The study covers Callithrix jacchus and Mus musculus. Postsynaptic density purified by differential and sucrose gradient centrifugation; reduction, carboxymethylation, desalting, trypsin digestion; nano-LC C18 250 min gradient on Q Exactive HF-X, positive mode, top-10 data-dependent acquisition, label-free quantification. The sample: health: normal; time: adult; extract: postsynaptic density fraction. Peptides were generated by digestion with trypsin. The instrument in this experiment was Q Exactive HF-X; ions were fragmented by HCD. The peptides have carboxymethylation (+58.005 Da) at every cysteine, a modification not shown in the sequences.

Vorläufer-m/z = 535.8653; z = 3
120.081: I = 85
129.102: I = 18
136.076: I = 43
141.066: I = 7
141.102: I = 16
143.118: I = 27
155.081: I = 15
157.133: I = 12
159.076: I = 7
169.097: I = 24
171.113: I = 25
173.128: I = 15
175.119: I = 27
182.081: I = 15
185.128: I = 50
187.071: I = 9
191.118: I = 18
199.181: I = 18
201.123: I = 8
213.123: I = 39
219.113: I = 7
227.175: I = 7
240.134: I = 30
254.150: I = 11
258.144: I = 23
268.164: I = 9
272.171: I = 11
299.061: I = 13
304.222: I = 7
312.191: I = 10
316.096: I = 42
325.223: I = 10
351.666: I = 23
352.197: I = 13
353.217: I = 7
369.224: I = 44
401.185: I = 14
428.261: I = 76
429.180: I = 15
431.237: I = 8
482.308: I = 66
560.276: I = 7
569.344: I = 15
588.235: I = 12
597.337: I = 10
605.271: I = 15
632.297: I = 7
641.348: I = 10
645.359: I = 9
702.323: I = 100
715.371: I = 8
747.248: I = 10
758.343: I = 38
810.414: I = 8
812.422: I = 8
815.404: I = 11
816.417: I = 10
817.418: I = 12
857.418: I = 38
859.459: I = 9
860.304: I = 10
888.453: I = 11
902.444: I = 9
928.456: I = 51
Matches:
- FADGCGHLCSYCR: probable, 90%
Molecular formula: C65H92N18O24S3
Precursor error: +2.9 ppm
Explained intensity: 14%
Backbone bonds with an ion: 3 of 12
Measured neutral mass: 1604.574 Da
Residues whose order the peaks leave open: F1-A2, D3-L8, C9-C12
Matched peaks: y1 +R = 175.119, y5 = 747.248, b2 +FA = 219.113, a2 = 191.118, F immonium = 120.081, Y immonium = 136.076
Likely co-fragmented peptide: GLSLPPACTR, 2+, precursor 536.77. Ions: b2 = 171.113, b3 = 258.144, y5 = 605.271, y6 = 702.323, y7 = 815.404, y8 = 902.444